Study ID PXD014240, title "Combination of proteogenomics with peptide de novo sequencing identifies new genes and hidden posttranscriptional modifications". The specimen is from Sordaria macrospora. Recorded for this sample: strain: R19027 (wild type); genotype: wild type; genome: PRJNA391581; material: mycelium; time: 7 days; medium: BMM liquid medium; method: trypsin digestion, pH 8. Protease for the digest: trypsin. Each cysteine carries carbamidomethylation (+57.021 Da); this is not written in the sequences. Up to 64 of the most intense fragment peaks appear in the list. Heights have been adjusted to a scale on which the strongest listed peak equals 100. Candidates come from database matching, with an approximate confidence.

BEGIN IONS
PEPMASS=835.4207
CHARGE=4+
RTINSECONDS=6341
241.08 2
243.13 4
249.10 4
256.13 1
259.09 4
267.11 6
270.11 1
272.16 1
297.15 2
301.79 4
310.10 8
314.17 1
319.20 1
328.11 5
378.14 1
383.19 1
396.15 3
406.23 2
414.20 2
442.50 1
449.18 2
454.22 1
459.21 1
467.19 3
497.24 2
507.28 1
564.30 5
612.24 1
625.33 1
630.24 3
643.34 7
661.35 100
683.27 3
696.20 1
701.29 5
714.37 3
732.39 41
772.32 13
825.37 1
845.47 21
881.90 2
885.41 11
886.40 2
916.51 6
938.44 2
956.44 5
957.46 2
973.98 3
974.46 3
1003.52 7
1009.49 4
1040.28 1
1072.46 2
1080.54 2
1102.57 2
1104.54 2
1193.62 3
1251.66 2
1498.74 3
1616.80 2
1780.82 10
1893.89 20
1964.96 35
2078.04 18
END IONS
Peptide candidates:
1. EHEAYAALADTMVQHILALEESALAPGTSATK, high
Theoretical neutral mass: 3337.6500 Da
Precursor error: +1.1 ppm
Intensity explained: 87%
Bond coverage: 21 of 31
Protein: NUP133 protein (SMACR_06181, A0A8S8ZYP3)
Taxon: Sordaria macrospora
Order taken from the database: E1-H2, D10-I16, A30-K32
Peak assignments: internal EE-H2O 241.08; internal LE 243.13; b2-H2O 249.10; internal PGT 256.13; internal EE 259.09; b2 267.11; internal SAL 272.16; internal ALE 314.17; y3 319.20; b3-H2O 378.14; b3 396.15; y4 406.23; b4-H2O 449.18; internal LEES 459.21; b4 467.19; y5 507.28; y6 564.30; b5-H2O 612.24; b5 630.24; y7-H2O 643.34; y7 661.35; b6-H2O 683.27; b6 701.29; y8-H2O 714.37; y8 732.39; b7 772.32; b15-H2O^2 825.37; y9 845.47; b16-H2O^2 881.90; b8 885.41; y10 916.51; b9-H2O 938.44; b9 956.44; b18-H2O^2 973.98; b18-NH3^2 974.46; y11 1003.52; b16 1780.82; b17 1893.89; b18 1964.96; b19 2078.04